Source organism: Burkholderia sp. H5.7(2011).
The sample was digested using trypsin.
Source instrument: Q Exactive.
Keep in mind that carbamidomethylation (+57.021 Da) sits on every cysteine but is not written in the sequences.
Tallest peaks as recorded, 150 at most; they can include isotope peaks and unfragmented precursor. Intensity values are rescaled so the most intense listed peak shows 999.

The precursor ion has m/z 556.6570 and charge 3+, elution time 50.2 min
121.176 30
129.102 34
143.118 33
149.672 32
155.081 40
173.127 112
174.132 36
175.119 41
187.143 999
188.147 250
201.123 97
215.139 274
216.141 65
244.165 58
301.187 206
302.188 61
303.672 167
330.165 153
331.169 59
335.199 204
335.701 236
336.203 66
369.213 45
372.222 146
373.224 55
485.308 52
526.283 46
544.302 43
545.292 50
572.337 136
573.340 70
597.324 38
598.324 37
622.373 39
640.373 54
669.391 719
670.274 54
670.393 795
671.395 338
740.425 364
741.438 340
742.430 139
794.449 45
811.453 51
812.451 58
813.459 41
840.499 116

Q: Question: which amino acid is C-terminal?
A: Lysine, i.e. K.

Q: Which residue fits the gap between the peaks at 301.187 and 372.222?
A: Here the gap is 71.035, a match for alanine (A) with its residue mass of 71.037.

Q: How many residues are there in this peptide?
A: A total of 17 residues.

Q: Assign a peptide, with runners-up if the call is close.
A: TLTLDLATVAPSLAGPK
Reliability: very strong

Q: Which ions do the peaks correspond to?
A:
y1-H2O+	129.102
int. GP	155.081
int. TV-CO	173.127
int. TV-CO M+1	174.132
a2+	187.143
a2+ M+1	188.147
int. TV	201.123
b2+	215.139
b2+ M+1	216.141
y2+	244.165
y3+	301.187
y3+ M+1	302.188
int. TLD	330.165
int. TLD M+1	331.169
y7++	335.199
int. TVAP	369.213
y4+	372.222
y4+ M+1	373.224
y5+	485.308
b5-H2O+	526.283
b5+	544.302
y6+	572.337
y6+ M+1	573.340
y7+	669.391
y8+	740.425
b8-H2O+	811.453

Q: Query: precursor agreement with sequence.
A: Theoretical m/z = 556.6575, thus error = -0.8 ppm.